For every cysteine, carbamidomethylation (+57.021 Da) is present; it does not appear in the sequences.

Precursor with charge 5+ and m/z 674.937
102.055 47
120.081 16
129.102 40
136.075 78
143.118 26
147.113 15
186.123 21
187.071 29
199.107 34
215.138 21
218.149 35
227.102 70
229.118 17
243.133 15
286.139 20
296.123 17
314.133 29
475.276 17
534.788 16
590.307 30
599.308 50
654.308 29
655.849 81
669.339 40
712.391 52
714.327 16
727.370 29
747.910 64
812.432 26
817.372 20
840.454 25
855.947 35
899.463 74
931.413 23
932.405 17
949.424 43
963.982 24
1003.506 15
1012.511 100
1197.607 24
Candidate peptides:
  ELKEDGYNVEGLPESSEALIEEVIHDKEAK - very high, 99%
Calculated monoisotopic mass: 3369.6464 Da | Matched intensity: 90% | Cleavages seen: 17 of 29 | Protein: magnesium chelatase (AXG93_2210s1010, A0A176VWT1) | Residues: 731-760 | Protein's organism: Marchantia polymorpha | Measured neutral mass: 3369.649 Da
Fragment assignments:
a1: 102.055
y1-H2O: 129.102
immonium Y: 136.075
y1: 147.113
internal EG: 187.071
internal PE-CO: 199.107
a2: 215.138
y2: 218.149
internal PE: 227.102
internal VE: 229.118
b2: 243.133
internal VEG: 286.139
internal PES-H2O: 296.123
internal PES: 314.133
y9++: 534.788
y5: 590.307
y10++: 599.308
b6-H2O: 654.308
y11++: 655.849
y12++: 712.391
y6: 727.370
y13++: 747.910
y14++: 812.432
b7-H2O: 817.372
y7: 840.454
y15++: 855.947
y16++: 899.463
b8-H2O: 931.413
b8-NH3: 932.405
b8: 949.424
y17++: 963.982
y18-H2O++: 1003.506
y18++: 1012.511
y10: 1197.607

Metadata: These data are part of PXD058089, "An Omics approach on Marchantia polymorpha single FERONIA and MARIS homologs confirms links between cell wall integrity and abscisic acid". The sample was prepared from Marchantia polymorpha. Experimental condition: run type: fraction series; material: thallus with rhizoids; pooled conditions: Tak-1, Tak-2, Mpfer-1, Mpmri-1; extract: strong cation exchange fractionation; fraction: SCX fraction 8. Digest: trypsin. Spectra were acquired by HCD fragmentation; the instrument was Q Exactive Plus.